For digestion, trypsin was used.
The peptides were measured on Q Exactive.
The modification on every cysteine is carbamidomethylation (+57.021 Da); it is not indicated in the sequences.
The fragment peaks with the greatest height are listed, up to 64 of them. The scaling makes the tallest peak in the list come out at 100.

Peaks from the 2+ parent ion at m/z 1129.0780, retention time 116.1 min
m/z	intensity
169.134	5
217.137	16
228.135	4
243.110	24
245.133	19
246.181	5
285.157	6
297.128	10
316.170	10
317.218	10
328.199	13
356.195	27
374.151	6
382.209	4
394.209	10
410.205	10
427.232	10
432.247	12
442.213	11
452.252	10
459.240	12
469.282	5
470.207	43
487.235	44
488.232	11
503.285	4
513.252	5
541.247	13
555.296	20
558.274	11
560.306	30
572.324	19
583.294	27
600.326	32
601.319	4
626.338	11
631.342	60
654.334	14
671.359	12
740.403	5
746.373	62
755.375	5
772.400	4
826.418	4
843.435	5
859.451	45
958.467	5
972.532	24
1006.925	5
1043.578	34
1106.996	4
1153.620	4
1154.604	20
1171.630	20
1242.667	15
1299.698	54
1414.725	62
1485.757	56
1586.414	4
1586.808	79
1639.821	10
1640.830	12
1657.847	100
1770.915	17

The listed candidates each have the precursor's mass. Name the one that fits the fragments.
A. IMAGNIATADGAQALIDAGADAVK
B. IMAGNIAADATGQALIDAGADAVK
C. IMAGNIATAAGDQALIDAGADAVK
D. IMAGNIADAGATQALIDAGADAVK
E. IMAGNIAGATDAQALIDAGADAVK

Which one? A, IMAGNIATADGAQALIDAGADAVK. Ion types: b and y; matched: 26 for A, 19 for B, 23 for C, 19 for D and 20 for E.

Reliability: high
Peak labels: 217.137 is a2+, 228.135 is internal NI, 243.110 is internal AGN, 245.133 is b2+, 246.181 is y2+, 285.157 is internal GNI, 316.170 is b3+, 317.218 is y3+, 356.195 is internal AGNI, 374.151 is internal MAGN, 432.247 is y4+, 459.240 is a5+, 470.207 is b5-NH3+, 487.235 is b5+, 503.285 is y5+, 560.306 is y6+, 572.324 is a6+, 583.294 is b6-NH3+, 600.326 is b6+, 631.342 is y7+, 654.334 is b7-NH3+, 671.359 is b7+, 746.373 is y8+, 755.375 is b8-NH3+, 772.400 is b8+, 826.418 is b9-NH3+, 843.435 is b9+, 859.451 is y9+, 958.467 is b10+, 972.532 is y10+, 1043.578 is y11+, 1153.620 is y12-H2O+, 1154.604 is y12-NH3+, 1171.630 is y12+, 1242.667 is y13+, 1299.698 is y14+, 1414.725 is y15+, 1485.757 is y16+, 1586.808 is y17+, 1639.821 is y18-H2O+, 1640.830 is y18-NH3+, 1657.847 is y18+, 1770.915 is y19+